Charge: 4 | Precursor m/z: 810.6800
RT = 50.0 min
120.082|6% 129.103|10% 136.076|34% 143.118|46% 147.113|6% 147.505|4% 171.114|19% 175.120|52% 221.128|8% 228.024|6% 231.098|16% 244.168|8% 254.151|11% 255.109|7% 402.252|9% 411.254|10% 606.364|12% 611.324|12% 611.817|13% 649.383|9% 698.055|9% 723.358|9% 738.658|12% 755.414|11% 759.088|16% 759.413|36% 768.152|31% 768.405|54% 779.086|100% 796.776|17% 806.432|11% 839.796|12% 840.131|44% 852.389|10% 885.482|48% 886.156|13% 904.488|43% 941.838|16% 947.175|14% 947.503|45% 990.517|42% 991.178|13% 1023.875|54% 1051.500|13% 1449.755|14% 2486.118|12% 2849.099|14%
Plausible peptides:
  AVTEQGHELSNEERNLLSVAYKNVVGARR, probability 0.90
Share of listed intensity explained: 53%; Species: Homo sapiens; Measured neutral mass: 3238.691 Da; Residues the ladder does not order: A1-V2, T3-E4, S10-R28
Matched peaks: 1023.875 y27+++, 768.405 y27++++ M+1, 175.120 y1, 885.482 y23+++, 143.118 a2, 947.503 y25+++ M+1, 904.488 y24+++, 136.076 immonium Y, 768.152 y27++++, 171.114 b2, 796.776 y21+++, 759.088 y20+++, 231.098 int. TE, 947.175 y25+++, 839.796 y22+++, 806.432 precursor-NH3++++, 254.151 b3-H2O, 852.389 b8, 244.168 a3

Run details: The biological material was derived from Homo sapiens. The protease here was trypsin. The method of fragmentation was HCD.